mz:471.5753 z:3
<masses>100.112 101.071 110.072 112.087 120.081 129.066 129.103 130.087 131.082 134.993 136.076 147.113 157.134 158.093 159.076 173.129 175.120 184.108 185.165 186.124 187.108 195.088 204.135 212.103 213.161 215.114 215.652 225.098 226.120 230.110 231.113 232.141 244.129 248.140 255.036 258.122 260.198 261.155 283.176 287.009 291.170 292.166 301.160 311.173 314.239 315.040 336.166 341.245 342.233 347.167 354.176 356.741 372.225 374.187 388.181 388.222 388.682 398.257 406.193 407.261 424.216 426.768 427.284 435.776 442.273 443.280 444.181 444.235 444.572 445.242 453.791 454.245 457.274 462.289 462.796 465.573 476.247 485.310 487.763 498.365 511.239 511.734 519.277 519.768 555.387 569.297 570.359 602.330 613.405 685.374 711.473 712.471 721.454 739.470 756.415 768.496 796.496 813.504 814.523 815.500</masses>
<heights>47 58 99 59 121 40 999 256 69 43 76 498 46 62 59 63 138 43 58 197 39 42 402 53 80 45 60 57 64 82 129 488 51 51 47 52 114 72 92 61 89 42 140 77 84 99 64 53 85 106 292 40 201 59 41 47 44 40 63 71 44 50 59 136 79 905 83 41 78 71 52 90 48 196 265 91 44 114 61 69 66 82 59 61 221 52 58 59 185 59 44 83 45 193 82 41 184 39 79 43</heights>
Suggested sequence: QFVSHGHVM[+15.9949]INK
Reliability: highly likely
Not ruled out: -
Modified residues: oxidation on M9; Molecular formula: C62H97N19O17S; Calculated mass: 1411.7031 Da; Intensity explained: 25%; From protein: Small ribosomal subunit protein uS4c (rps4, D1J700); Position in protein: 107-118; Order not shown by the fragments: Q1-F2, H5-I10
Explained peaks: 147.113 [y1+]; 261.155 [y2+]; 131.082 [y2++]; 476.247 [y8++]; 519.768 [y9++]; 569.297 [y10++]; 129.103 [y1-H2O+]; 130.087 [y1-NH3+]; 244.129 [y2-NH3+]; 487.763 [y9-CH4SO++]; 258.122 [b2-H2O+]; 388.682 [b7-NH3++]; 511.239 [b9-H2O++]; 511.734 [b9-NH3++]; 101.071 [a1+]; 248.140 [a2+]; 465.573 [parent-H2O+++]; 110.072 [imm(H)]; 120.081 [imm(F)]
Another precursor seems to contribute: AGTVKLPAGK [z=2] - 129.066 [b2+]; 204.135 [y2+]; 372.225 [y4+]; 457.274 [b5+]; 485.310 [y5+]; 570.359 [b6+]; 613.405 [y6+]; 712.471 [y7+]

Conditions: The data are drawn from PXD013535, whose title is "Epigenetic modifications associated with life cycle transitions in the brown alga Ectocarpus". Organism(s): Ectocarpus siliculosus. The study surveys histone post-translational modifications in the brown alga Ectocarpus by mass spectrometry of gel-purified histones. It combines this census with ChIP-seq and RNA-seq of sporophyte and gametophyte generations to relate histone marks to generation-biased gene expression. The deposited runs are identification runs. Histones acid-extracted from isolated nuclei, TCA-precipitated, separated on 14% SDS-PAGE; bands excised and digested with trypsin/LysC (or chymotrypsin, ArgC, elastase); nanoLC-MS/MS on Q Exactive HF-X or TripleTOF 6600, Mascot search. Conditions of this sample: strain: Ec32; material: histones from isolated nuclei; extract: acid-extracted histones, SDS-PAGE gel band, protease digest. Enzymatic digestion was performed using trypsin. MS/MS on Q Exactive HF-X, fragmentation by HCD.